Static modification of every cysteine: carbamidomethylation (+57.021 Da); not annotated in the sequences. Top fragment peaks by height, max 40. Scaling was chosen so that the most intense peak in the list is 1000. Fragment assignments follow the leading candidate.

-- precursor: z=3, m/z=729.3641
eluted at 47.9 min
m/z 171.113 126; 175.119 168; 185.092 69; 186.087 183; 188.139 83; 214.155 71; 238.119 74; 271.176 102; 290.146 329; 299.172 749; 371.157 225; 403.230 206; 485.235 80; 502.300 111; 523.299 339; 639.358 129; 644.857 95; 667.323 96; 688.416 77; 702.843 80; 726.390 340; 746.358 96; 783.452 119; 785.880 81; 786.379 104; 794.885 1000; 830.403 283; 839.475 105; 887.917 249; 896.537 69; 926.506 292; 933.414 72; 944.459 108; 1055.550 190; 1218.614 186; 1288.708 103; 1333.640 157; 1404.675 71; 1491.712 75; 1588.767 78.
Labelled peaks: 175.119 [y1], 290.146 [y2], 403.230 [y3], 502.300 [y4], 639.358 [y5], 726.390 [y6], 839.475 [y7], 926.506 [y8], 1055.550 [y9], 1218.614 [y10], 1333.640 [y11], 667.323 [y11(2+)], 1404.675 [y12], 702.843 [y12(2+)], 1491.712 [y13], 746.358 [y13(2+)], 1588.767 [y14], 794.885 [y14(2+)], 830.403 [y15(2+)], 887.917 [y16(2+)], 944.459 [y17(2+)], 171.113 [b2], 299.172 [b3], 785.880 [y14-H2O(2+)], 786.379 [y14-NH3(2+)], 271.176 [a3], 185.092 [int(PS)], 186.087 [int(GQ)], 371.157 [int(DAPS)]
Candidate: LGQIDAPSADYESISHVLN(deam)R
Est. probability: 99%
Formula: C94H148N26O34
Mass error: +2.4 ppm
Bond coverage: 18 of 19
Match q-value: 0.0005
From protein: Ferritin (ftnA, A0A6L9JW57)
Position in protein: 70-89
Taxon: Photorhabdus laumondii
Measured neutral mass: 2185.070 Da

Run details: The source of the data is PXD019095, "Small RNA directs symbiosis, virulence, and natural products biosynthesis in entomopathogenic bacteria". Organism(s): Photorhabdus laumondii. Digestion of the proteins employed trypsin. Source instrument: Q Exactive.